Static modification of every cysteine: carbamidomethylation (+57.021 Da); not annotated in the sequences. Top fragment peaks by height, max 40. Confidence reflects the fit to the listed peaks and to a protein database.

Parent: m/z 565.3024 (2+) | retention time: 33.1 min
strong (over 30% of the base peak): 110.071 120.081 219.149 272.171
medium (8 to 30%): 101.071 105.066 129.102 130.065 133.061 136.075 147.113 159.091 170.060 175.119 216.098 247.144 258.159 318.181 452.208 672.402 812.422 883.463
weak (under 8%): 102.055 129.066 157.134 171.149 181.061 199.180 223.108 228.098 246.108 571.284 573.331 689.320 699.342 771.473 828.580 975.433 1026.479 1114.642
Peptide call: FVALQSPDPR
Match probability: 0.99
Modified residues: none
Formula: C51H80N14O15
Calculated monoisotopic mass: 1128.5928 Da
Precursor mass error: -2.2 ppm
Bond coverage: 6 of 9
Protein match: ESX-1 secretion system ATPase EccB1 (eccB1, P9WNR7)
Residues: 394-403
Organism: Mycobacterium tuberculosis
Fragment ions: Imm-Q (101.071), Imm-F (120.081), y1 (175.119), internal QS (216.098), a2 (219.149), b2 (247.144), y2 (272.171), b3 (318.181), y5 (571.284), y6 (699.342), y7 (812.422), y8 (883.463)
Probable co-eluting peptide: SSALVVNQLAK (2+), giving y1 (147.113), b3 (246.108), y5 (573.331), y6 (672.402), y7 (771.473)

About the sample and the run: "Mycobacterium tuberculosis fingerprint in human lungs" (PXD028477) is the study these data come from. The study covers Homo sapiens and Mycobacterium tuberculosis H37Rv. Experimental condition: material: exhaled breath condensate; extract: total protein, trypsin digest. Proteins were proteolysed with trypsin. MS/MS acquired on Q Exactive HF-X.